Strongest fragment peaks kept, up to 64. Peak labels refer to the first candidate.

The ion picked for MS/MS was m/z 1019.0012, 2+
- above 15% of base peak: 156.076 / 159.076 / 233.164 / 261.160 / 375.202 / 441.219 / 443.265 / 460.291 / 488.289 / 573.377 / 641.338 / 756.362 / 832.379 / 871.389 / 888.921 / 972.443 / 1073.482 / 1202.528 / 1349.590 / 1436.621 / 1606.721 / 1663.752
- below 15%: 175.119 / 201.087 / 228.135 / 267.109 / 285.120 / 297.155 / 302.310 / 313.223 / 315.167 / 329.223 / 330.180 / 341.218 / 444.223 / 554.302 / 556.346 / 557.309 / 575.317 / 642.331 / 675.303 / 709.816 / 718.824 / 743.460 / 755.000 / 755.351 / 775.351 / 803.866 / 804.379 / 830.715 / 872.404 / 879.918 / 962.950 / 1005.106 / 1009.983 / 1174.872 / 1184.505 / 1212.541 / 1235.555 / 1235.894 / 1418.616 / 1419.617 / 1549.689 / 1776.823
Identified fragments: 156.076 is y1; 228.135 is IGG internal; 233.164 is a2; 261.160 is b2; 267.109 is y2-H2O; 285.120 is y2; 315.167 is GGLS internal; 341.218 is IGGL internal; 375.202 is FIGG internal; 441.219 is y3; 460.291 is a5; 488.289 is b5; 554.302 is y4; 641.338 is y5; 675.303 is y11++; 709.816 is y12-H2O++; 718.824 is y12++; 756.362 is y6; 775.351 is y13++; 803.866 is y14++; 832.379 is y15++; 871.389 is y7; 879.918 is y16-H2O++; 888.921 is y16++; 972.443 is y8; 1009.983 is parent-H2O++; 1073.482 is y9; 1184.505 is y10-H2O; 1202.528 is y10; 1349.590 is y11; 1418.616 is y12-H2O; 1419.617 is y12-NH3; 1436.621 is y12; 1549.689 is y13; 1606.721 is y14; 1663.752 is y15; 1776.823 is y16
What it could be:
- LFIGGLSFETTDDSLREH, very strong
Calculated monoisotopic mass: 2035.9851 Da
Precursor mass error: +1.4 ppm
Explained intensity: 78%
Bonds covered: 16 of 17
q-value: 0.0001
Organism: Homo sapiens
Precursor neutral mass: 2035.988 Da

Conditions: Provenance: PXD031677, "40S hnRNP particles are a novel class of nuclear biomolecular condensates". Derived from Homo sapiens. Cleavage enzyme: trypsin.